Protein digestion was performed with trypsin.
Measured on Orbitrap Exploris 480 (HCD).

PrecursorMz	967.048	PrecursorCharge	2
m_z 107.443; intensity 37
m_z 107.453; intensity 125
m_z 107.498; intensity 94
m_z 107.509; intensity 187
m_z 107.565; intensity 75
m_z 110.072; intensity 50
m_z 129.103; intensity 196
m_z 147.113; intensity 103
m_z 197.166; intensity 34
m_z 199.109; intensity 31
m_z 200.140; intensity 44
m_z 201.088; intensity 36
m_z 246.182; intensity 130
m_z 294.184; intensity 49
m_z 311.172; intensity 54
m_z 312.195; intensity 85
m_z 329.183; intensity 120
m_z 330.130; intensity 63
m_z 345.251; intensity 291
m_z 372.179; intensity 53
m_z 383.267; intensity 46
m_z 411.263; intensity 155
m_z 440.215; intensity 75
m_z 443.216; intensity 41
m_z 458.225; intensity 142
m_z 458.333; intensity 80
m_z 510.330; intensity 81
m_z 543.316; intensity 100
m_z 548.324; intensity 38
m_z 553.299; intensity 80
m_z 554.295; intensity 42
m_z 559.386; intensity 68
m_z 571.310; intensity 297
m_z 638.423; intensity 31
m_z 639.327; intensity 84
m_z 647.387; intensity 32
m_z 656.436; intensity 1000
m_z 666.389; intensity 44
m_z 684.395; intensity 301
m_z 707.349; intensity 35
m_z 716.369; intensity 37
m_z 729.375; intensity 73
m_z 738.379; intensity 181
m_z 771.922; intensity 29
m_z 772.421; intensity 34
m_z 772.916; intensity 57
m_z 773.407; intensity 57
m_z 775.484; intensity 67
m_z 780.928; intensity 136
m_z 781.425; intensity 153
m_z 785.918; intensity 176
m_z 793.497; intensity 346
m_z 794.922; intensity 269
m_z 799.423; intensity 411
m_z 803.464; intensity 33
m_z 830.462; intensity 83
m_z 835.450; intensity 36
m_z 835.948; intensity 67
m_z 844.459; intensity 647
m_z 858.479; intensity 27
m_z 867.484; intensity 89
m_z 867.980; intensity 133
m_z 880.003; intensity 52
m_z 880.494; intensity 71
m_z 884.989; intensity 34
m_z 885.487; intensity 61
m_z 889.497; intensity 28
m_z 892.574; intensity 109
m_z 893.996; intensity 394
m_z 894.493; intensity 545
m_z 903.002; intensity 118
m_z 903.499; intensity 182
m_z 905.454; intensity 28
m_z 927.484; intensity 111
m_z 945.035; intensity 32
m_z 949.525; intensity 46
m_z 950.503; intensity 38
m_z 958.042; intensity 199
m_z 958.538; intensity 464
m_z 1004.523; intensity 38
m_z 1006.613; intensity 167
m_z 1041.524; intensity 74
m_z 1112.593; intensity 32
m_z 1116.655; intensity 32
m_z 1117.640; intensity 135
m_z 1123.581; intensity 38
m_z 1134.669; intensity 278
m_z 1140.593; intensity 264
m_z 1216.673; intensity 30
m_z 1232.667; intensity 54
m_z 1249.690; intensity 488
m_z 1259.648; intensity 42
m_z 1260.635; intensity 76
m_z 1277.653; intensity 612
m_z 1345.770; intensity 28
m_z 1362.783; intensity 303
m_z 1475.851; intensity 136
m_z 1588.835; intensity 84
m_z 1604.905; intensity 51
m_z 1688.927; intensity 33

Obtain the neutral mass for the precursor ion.
Taking the proton mass 1.00728 off the m/z and then multiplying by 2 gives 1932.081 Da.

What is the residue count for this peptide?
Peptide length = 17 residues.

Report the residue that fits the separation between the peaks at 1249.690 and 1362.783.
The peaks are 113.093 apart, matching leucine or isoleucine (L/I) with residue mass 113.084.

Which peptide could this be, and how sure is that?
KAEELLDQNVHPTIVVK
Probability: 99%

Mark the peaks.
mz,ion
110.072,imm. H
129.103,y1-H2O
147.113,y1
199.109,internal-PT
200.140,b2
201.088,internal-AE
246.182,y2
294.184,internal-PTI-H2O
311.172,b3-H2O
312.195,internal-PTI
329.183,b3
330.130,internal-AEE
345.251,y3
372.179,internal-EEL
411.263,internal-PTIV
440.215,b4-H2O
443.216,internal-AEEL
458.225,b4
458.333,y4
510.330,internal-PTIVV
543.316,a5
553.299,b5-H2O
559.386,y5
571.310,b5
638.423,y6-H2O
639.327,b11++
656.436,y6
666.389,b6-H2O
684.395,b6
729.375,b13-H2O++
738.379,b13++
775.484,y7-H2O
785.918,b14-H2O++
793.497,y7
794.922,b14++
799.423,b7
835.450,b15-H2O++
835.948,b15-NH3++
844.459,b15++
858.479,y15-H2O++
867.484,y15++
867.980,y15++ isotope
884.989,b16-H2O++
885.487,b16-NH3++
892.574,y8
893.996,b16++
894.493,y16-NH3++
903.002,y16++
903.499,y16++ isotope
927.484,b8
958.042,prec-H2O++
958.538,prec-NH3++
1006.613,y9
1041.524,b9
1112.593,a10
1116.655,y10-H2O
1117.640,y10-NH3
1123.581,b10-NH3
1134.669,y10
1140.593,b10
1232.667,y11-NH3
1249.690,y11
1259.648,b11-H2O
1260.635,b11-NH3
1277.653,b11
1362.783,y12
1475.851,y13
1588.835,b14
1604.905,y14

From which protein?
Thermosome subunit (H0S71_04300, A0A7J9S155, Methanococcus maripaludis), residues 106 to 122 (other genes whose proteins hold it: 3).